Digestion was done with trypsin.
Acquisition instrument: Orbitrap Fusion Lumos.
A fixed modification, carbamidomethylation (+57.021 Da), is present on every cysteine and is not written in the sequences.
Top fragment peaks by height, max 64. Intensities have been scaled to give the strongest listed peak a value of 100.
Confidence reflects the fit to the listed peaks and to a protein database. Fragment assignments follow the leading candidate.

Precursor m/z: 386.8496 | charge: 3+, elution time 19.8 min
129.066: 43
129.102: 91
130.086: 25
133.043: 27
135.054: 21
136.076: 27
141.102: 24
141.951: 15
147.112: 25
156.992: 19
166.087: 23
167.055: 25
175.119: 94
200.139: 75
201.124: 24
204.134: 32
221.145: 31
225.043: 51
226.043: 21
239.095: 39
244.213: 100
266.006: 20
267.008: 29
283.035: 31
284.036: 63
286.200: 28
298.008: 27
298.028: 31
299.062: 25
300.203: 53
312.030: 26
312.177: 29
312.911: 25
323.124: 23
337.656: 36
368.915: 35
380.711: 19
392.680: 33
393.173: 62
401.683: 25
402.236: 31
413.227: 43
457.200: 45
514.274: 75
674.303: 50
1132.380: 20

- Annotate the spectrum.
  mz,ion
175.119,y1+
312.177,y2+
413.227,y3+
514.274,y4+
674.303,y5+
337.656,y5++
401.683,y6++
392.680,y6-H2O++
393.173,y6-NH3++
457.200,y7-H2O++
200.139,a2+
133.043,imm. C(cam)

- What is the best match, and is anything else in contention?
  {"NLEQCTTHR": "99%"}

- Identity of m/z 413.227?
  The m/z 413.227 peak is y3+, meaning the last 3 residues (THR), charge 1+.

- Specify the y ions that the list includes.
  y1, y2, y3, y4, y5 and y6.

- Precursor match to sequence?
  The m/z should be 386.8489 in theory, so the error is +1.9 ppm.

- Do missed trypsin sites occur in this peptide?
  None present.